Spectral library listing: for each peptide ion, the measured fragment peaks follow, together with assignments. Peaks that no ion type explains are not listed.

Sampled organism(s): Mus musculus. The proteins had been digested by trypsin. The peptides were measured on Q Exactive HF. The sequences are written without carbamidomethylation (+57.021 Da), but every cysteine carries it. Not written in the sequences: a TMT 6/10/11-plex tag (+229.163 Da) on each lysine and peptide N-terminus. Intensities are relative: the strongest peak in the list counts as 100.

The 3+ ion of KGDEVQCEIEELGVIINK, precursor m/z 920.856
	(101.072 5) "imm(Q)"
	(102.056 6) "imm(E)"
	(215.140 7) "int EI-CO"
	(230.170 77) "whole tag"
	(243.134 7) "int EI"
	(259.093 5) "int EE"
	(270.181 8) "int LGV"
	(290.081 9) "int CE"
	(376.276 41) "y1"
	(380.242 41) "b3^2"
	(444.764 29) "b4^2"
	(473.293 7) "y2-NH3"
	(490.319 55) "y2"
	(494.298 13) "b5^2"
	(558.328 43) "b6^2"
	(587.428 8) "b1"
	(603.404 53) "y3"
	(638.343 36) "b7^2"
	(694.354 6) "b8-NH3^2"
	(702.865 100) "b8^2"
	(716.488 42) "y4"
	(759.407 30) "b9^2"
	(759.479 20) "b3"
	(815.557 8) "y5"
	(823.928 37) "b10^2"
	(860.526 5) "a4"
	(872.578 38) "y6"
	(888.448 24) "b11^2"
	(888.524 13) "b4"
	(959.601 7) "a5"
	(973.506 5) "b13^2"
	(985.662 10) "y7"
	(987.587 14) "b5"
	(1114.709 5) "y8"
	(1115.642 13) "b6"
	(1404.722 7) "b8"
How sure: very strong